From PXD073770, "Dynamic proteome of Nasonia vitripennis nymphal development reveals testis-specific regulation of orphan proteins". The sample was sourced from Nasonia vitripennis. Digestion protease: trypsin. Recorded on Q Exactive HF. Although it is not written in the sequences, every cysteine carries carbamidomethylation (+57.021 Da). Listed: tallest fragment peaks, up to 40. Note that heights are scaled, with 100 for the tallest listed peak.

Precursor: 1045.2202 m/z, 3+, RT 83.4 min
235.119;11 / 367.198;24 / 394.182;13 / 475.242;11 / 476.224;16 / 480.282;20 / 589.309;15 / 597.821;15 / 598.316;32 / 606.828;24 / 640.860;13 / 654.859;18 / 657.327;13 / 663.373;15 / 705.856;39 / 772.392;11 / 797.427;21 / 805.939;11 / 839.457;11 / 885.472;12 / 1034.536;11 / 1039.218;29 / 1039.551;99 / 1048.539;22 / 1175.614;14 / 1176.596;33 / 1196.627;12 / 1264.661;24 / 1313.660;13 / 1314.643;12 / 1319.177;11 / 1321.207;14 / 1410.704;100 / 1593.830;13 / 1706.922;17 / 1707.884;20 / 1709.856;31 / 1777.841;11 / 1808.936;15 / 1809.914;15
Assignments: 1410.70 (y11); 1039.55 (parent-NH3+++); 705.86 (y11++); 1176.60 (y9); 598.32 (b10-NH3++); 1709.86 (y14); 1039.22 (parent-H2O+++); 367.20 (y3); 1264.66 (y21++); 606.83 (b10++); 1048.54 (y8); 797.43 (b14-NH3++); 480.28 (y4); 654.86 (b11-NH3++); 1706.92 (b15-NH3); 476.22 (b4-NH3); 597.82 (b10-H2O++); 663.37 (b11++); 589.31 (b5-NH3); 1808.94 (y15); 1321.21 (y22++); 1593.83 (b14-NH3); 657.33 (y10++); 1313.66 (y10); 394.18 (b3); 885.47 (y7); 475.24 (b4-H2O); 839.46 (b7-NH3); 1319.18 (b22-NH3++); 805.94 (b14++); 235.12 (int PH); 772.39 (y6)
Sequence: QQHVIHLLENIVGELPHQYLYEIGYK (prob. 0.99)
Mods: none | Molecular formula: C146H221N37O40 | Calculated monoisotopic mass: 3132.6397 Da | Precursor error: -0.3 ppm | Share of listed intensity explained: 88% | Bond coverage: 15 of 25 | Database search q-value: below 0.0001 | Stretches of unproven order: Q1-H3, H6-N10, G13-E14, Y21-E22, G24-K26